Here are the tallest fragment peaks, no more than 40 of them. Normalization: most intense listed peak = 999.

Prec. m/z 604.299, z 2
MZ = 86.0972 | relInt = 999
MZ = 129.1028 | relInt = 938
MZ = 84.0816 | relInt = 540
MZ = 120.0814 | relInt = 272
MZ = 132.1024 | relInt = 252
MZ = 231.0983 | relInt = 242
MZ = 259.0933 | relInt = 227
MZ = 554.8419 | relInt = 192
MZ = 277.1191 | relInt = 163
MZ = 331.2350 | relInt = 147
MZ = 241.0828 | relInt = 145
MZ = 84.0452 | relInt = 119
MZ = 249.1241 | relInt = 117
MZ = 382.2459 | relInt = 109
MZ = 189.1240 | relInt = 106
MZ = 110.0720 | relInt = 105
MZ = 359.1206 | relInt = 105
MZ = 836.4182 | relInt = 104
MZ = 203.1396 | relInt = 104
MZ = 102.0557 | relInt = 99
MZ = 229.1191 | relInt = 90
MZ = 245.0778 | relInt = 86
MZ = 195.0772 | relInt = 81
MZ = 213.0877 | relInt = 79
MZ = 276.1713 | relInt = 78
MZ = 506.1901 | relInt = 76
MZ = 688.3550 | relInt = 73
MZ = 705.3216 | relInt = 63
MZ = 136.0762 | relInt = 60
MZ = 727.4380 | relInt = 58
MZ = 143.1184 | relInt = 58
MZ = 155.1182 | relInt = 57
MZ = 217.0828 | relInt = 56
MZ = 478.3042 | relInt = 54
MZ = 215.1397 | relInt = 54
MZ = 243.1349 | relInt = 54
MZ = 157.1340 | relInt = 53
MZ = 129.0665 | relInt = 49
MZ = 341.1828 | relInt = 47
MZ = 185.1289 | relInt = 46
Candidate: EEIDENFKAL (confident)
Modifications: none
Theoretical neutral mass: 1206.5768 Da
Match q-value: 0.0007
Protein: Calpain-1 catalytic subunit (CAPN1, P07384)
Residues: 541-550
Order not fixed by the main ion series: D4-N6
Identified fragments: {"y1": 132.1024, "y2": 203.1396, "y3": 331.2350, "y4": 478.3042, "y7": 836.4182, "b2": 259.0933, "y2-H2O": 185.1289, "b2-H2O": 241.0828, "a1": 102.0557, "a2": 231.0983, "EI-CO internal": 215.1397, "DE-CO internal": 217.0828, "ID internal": 229.1191, "EI internal": 243.1349, "DE internal": 245.0778, "FK internal": 276.1713, "DEN internal": 359.1206, "DENF internal": 506.1901, "E-H2O immonium": 84.0452, "K-NH3 immonium": 84.0816, "L/I immonium": 86.0972, "F immonium": 120.0814}

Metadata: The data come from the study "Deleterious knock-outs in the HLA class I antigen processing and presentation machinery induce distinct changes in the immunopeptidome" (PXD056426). This one is from Homo sapiens. Sample details: strain: HAP1; material: cultured cells; extract: HLA class I immunopeptides (W6/32 immunoprecipitation). No protease was added before measurement. Measured on Q Exactive HF (HCD).